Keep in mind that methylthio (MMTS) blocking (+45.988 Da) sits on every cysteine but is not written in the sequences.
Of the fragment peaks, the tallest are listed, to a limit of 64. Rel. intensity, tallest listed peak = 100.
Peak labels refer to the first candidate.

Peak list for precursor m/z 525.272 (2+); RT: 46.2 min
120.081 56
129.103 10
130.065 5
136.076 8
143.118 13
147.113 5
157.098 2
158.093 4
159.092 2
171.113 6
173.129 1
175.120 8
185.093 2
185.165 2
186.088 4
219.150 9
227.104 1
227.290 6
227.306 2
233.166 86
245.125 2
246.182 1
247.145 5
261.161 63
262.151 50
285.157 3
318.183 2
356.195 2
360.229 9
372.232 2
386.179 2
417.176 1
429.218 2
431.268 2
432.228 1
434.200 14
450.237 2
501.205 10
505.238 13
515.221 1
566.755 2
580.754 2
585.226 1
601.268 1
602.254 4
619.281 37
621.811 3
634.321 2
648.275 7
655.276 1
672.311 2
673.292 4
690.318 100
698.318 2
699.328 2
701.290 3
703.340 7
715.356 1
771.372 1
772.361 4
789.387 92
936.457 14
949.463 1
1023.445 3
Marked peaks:
| m/z | ion |
|---|---|
| 175.120 | y(1) |
| 262.151 | y(2) |
| 434.200 | y(4) |
| 505.238 | y(5) |
| 619.281 | y(6) |
| 690.318 | y(7) |
| 789.387 | y(8) |
| 936.457 | y(9) |
| 261.161 | b(2) |
| 360.229 | b(3) |
| 431.268 | b(4) |
| 158.093 | y(1)-NH3 |
| 245.125 | y(2)-NH3 |
| 417.176 | y(4)-NH3 |
| 601.268 | y(6)-H2O |
| 602.254 | y(6)-NH3 |
| 672.311 | y(7)-H2O |
| 673.292 | y(7)-NH3 |
| 772.361 | y(8)-NH3 |
| 771.372 | b(8)-NH3 |
| 233.166 | a(2) |
| 143.118 | internal VA-CO |
| 171.113 | internal VA |
| 186.088 | internal AN |
| 219.150 | internal FV-CO |
| 247.145 | internal FV |
| 285.157 | internal VAN |
| 318.183 | internal FVA |
| 356.195 | internal VANA |
| 432.228 | internal FVAN |
| 120.081 | immonium F |
Possible sequences:
1. LFVANAGDSR - confident
Monoisotopic mass: 1048.5302 Da
Explained intensity: 85%
Cleavages seen: 8 of 9
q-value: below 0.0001
Residues the ladder does not order: G7-D8

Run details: In terms of species, the sample is from Arabidopsis thaliana. Experimental condition: strain: Col-0; material: seedlings, 7-day-old; extract: streptavidin pull-down of biotinylated proteins, on-bead trypsin digest. Proteins were cut into peptides with trypsin. Instrument: Orbitrap Exploris 480 (fragmentation by HCD).